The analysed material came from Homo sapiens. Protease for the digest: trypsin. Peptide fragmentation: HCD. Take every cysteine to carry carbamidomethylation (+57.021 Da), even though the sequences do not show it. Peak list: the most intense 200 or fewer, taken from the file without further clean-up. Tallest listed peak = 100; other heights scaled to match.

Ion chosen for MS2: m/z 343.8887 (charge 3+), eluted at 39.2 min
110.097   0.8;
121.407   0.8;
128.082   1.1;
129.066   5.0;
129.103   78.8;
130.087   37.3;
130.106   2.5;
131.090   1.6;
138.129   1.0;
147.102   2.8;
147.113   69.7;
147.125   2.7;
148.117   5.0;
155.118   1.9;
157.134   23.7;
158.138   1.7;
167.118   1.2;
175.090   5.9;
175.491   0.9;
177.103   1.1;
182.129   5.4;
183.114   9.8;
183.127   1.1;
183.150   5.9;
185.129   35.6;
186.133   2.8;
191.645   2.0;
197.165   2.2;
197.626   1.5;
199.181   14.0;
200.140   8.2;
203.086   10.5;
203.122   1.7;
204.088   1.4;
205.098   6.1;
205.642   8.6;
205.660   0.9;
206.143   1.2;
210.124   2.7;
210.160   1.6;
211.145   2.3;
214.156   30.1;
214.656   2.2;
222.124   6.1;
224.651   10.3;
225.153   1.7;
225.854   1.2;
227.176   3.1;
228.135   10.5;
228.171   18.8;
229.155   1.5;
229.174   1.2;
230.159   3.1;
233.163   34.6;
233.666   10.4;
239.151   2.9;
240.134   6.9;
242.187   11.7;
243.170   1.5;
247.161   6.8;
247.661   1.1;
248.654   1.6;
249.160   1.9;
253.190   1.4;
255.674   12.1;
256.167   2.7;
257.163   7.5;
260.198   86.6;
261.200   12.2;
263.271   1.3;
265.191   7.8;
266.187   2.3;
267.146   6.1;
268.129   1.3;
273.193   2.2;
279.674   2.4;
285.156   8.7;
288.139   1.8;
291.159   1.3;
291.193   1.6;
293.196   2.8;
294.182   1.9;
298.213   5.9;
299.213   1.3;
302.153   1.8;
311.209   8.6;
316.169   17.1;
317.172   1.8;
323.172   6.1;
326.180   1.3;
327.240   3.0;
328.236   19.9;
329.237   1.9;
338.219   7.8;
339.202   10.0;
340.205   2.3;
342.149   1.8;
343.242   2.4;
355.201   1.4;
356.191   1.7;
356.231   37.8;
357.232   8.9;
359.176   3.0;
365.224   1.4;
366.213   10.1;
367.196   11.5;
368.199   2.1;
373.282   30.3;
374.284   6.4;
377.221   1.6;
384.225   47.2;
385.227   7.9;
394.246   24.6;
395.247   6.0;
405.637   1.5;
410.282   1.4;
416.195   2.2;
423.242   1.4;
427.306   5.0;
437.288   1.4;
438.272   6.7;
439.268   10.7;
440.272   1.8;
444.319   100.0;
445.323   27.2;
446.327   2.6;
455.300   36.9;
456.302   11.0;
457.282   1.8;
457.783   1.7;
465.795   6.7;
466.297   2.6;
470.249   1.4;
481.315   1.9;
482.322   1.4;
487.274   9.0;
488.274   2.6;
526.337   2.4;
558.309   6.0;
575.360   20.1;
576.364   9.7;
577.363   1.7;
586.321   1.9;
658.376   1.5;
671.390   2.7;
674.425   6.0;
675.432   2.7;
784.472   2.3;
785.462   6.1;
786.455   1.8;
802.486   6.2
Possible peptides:
1. VKQVMALLK	0.99
Calculated mass: 1028.6416 Da; Precursor mass error: +2.6 ppm; Intensity explained: 67%; Bond coverage: 8 of 8; Protein's organism: Homo sapiens; Order taken from the database: none
Peak identities:
  129.103 y1-H2O
  130.087 y1-NH3
  130.106 y1-H2O M+1
  131.090 y1-NH3 M+1
  147.113 y1
  148.117 y1 M+1
  157.134 internal AL-CO
  158.138 internal AL-CO M+1
  175.090 internal MA-CO
  185.129 internal AL
  186.133 internal AL M+1
  199.181 internal LL-CO
  200.140 internal QV-CO
  203.086 internal MA
  204.088 internal MA M+1
  210.160 b2-H2O
  211.145 b2-NH3
  227.176 internal LL
  228.135 internal QV
  228.171 b2
  229.174 b2 M+1
  242.187 y2-H2O
  243.170 y2-NH3
  257.163 internal KQ
  260.198 y2
  261.200 y2 M+1
  279.674 y5-NH3(2+)
  298.213 internal ALL
  302.153 internal VMA
  316.169 internal MAL
  317.172 internal MAL M+1
  328.236 a3
  329.237 a3 M+1
  339.202 b3-NH3
  340.205 b3-NH3 M+1
  356.231 b3
  357.232 b3 M+1
  359.176 internal QVM
  373.282 y3
  374.284 y3 M+1
  377.221 b7-NH3(2+)
  427.306 a4
  437.288 b4-H2O
  438.272 b4-NH3
  444.319 y4
  445.323 y4 M+1
  446.327 y4 M+2
  455.300 b4
  456.302 b4 M+1
  457.282 y8-NH3(2+)
  457.783 y8-NH3(2+) M+1
  465.795 y8(2+)
  466.297 y8(2+) M+1
  487.274 internal KQVM
  488.274 internal KQVM M+1
  575.360 y5
  576.364 y5 M+1
  577.363 y5 M+2
  674.425 y6
  675.432 y6 M+1
  785.462 y7-NH3
  802.486 y7